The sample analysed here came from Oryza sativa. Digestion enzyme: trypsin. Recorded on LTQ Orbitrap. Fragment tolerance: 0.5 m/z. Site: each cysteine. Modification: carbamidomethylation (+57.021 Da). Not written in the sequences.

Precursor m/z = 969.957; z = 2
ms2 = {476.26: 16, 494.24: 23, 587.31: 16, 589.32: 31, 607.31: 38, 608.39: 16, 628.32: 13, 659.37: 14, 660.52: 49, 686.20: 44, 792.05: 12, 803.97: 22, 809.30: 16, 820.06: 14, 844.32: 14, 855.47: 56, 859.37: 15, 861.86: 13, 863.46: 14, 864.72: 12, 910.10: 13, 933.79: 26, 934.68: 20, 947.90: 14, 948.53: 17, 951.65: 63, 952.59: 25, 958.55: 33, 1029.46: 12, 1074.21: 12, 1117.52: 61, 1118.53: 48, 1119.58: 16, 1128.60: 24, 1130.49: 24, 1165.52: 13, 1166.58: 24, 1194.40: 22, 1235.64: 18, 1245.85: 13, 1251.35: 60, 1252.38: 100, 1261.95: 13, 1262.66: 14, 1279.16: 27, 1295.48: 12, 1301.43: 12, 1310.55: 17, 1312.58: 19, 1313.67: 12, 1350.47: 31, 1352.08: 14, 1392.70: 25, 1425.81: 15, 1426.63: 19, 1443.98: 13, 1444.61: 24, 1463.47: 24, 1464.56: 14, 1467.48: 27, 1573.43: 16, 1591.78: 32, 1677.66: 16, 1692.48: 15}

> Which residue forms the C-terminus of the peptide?
Arginine, i.e. R.

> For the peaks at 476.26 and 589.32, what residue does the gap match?
The distance between the peaks is 113.06, which fits the residue mass of leucine or isoleucine (L/I), 113.08.

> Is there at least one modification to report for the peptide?
Negative.

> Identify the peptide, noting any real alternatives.
DNPGYYVTANAIALDDAR, confident

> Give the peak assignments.
476.26: y4, 589.32: y5, 660.52: y6, 809.30: b7, 844.32: y8, 855.47: y16^2, 958.55: y9, 1029.46: y10, 1130.49: y11, 1166.58: b11, 1262.66: b12-NH3, 1350.47: b13, 1392.70: y13

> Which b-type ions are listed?
b7, b11 and b13.

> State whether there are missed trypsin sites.
No.

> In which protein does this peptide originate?
Os01g0937100 protein (Os01g0937100, Q8S1V0), residues 243 to 260 (not unique: other genes encoding it, 1).